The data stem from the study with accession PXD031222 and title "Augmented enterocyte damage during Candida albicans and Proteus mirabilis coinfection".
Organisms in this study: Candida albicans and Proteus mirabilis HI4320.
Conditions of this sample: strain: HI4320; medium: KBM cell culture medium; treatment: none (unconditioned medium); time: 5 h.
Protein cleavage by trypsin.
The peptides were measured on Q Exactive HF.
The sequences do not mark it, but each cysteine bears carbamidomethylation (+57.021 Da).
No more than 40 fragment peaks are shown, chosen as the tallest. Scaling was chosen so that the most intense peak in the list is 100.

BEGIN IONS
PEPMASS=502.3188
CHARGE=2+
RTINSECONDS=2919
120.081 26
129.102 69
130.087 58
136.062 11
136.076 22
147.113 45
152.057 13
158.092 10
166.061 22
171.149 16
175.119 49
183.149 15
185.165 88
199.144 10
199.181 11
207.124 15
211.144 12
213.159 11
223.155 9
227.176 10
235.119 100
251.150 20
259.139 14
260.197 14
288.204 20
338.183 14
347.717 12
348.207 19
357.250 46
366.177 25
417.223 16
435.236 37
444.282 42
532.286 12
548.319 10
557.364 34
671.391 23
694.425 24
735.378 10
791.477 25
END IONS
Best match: VLPHLSPLK (prob. 99%)
Theoretical neutral mass: 1002.6226 Da | Bonds covered: 7 of 8 | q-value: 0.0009 | Protein's organism: Proteus mirabilis | Precursor neutral mass: 1002.623 Da | Residues whose order the peaks leave open: V1-L2
Peak annotations:
147.113,y1
260.197,y2
357.250,y3
444.282,y4
557.364,y5
694.425,y6
347.717,y6++
791.477,y7
213.159,b2
129.102,y1-H2O
130.087,y1-NH3
185.165,a2
338.183,HLS internal
435.236,PHLS internal
532.286,PHLSP internal